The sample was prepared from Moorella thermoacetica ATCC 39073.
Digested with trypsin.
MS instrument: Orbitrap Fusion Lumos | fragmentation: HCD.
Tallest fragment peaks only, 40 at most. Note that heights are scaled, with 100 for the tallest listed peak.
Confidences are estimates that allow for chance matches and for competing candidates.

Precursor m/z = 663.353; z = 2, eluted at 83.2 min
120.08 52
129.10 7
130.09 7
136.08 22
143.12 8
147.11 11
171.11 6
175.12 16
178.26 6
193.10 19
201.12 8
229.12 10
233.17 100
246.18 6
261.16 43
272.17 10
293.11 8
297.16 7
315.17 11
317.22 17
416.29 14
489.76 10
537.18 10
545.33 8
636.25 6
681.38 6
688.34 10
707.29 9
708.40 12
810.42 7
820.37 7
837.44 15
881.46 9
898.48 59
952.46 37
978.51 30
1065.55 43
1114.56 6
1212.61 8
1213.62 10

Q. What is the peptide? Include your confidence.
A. LFLDEYEVAVK
Estimated confidence: 99%

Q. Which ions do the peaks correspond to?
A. 120.08 [Imm-F] | 129.10 [y1-H2O] | 130.09 [y1-NH3] | 136.08 [Imm-Y] | 143.12 [int VA-CO] | 147.11 [y1] | 171.11 [int VA] | 201.12 [int LD-CO] | 229.12 [int LD] | 233.17 [a2] | 246.18 [y2] | 261.16 [b2] | 293.11 [int EY] | 317.22 [y3] | 416.29 [y4] | 537.18 [int DEYE] | 545.33 [y5] | 837.44 [y7] | 952.46 [y8] | 1065.55 [y9] | 1212.61 [y10] | 1213.62 [y10 M+1]
Probably co-isolated: GYNVLHPM[+15.9949]GWDAFGLPAENAAIHR, 4+, precursor 663.83. Ions: 175.12 [y1] | 681.38 [y6] | 810.42 [y7] | 881.46 [y8] | 978.51 [y9]